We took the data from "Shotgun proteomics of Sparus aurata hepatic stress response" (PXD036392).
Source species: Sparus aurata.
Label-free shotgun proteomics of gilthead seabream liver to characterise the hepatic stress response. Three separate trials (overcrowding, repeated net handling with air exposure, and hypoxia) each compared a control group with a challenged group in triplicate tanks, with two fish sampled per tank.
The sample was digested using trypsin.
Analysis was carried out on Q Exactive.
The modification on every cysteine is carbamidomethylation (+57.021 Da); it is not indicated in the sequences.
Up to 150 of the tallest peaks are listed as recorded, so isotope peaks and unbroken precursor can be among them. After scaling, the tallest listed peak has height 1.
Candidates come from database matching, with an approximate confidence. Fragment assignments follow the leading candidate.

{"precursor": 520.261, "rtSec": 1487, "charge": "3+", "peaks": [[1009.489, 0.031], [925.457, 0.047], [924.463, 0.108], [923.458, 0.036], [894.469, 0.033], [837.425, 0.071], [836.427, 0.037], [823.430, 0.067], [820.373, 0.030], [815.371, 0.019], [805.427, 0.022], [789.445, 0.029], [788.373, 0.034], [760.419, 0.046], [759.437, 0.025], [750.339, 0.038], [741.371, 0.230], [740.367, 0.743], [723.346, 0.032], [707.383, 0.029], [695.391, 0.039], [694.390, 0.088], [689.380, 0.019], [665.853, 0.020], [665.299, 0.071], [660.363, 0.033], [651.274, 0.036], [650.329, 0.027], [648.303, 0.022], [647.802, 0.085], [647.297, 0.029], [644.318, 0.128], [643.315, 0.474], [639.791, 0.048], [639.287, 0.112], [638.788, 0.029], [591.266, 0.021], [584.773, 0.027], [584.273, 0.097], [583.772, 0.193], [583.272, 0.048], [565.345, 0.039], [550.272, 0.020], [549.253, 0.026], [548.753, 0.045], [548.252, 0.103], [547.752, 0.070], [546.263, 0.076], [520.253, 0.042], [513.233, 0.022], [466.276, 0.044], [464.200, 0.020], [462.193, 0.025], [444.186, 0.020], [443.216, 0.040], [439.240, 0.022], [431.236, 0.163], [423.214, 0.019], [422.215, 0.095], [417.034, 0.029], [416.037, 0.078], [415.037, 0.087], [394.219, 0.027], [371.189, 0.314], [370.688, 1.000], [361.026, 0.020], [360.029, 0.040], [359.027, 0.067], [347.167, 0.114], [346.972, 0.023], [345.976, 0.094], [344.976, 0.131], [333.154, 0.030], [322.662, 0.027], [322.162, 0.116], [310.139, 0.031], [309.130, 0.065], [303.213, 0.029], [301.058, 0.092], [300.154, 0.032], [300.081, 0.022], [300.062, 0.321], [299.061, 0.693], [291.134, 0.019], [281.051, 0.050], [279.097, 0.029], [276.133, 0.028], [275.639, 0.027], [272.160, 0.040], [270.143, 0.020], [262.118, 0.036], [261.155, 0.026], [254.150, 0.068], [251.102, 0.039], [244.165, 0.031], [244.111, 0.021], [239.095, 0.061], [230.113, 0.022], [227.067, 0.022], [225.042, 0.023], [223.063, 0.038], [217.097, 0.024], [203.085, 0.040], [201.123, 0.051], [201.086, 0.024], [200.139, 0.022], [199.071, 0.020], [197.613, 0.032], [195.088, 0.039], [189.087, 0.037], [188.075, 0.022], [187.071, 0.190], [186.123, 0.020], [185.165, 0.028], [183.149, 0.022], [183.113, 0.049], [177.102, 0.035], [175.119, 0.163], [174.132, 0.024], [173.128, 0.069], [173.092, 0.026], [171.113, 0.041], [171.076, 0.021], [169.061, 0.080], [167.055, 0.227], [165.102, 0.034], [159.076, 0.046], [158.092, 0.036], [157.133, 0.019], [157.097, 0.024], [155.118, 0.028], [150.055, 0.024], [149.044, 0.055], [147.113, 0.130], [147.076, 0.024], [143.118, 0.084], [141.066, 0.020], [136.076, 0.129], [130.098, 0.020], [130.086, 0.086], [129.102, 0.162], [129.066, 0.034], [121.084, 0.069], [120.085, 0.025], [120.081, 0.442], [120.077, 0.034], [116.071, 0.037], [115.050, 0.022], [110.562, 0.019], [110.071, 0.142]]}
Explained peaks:
147.113  y1+
303.213  y2+
466.276  y3+
565.345  y4+
694.390  y5+
823.430  y6+
894.469  y7+
1009.489  y8+
195.088  b2+
309.130  b3+
422.215  b4+
550.272  b5+
275.639  b5++
665.299  b6+
333.154  b6++
129.102  y1-H2O+
130.086  y1-NH3+
394.219  a4+
110.071  H immonium
136.076  Y immonium
423.214  b4+ iso1
695.391  y5+ iso1
Candidate sequences:
1. HGNIQDAEEVYRK, highly likely
Modified residues: none | Calculated monoisotopic mass: 1557.7536 Da | Bond coverage: 11 of 12 | Protein match: Pre-mRNA-processing factor 39 (PRPF39, A0A671YNW2) | Protein positions: 251-263 | Measured neutral mass: 1557.761 Da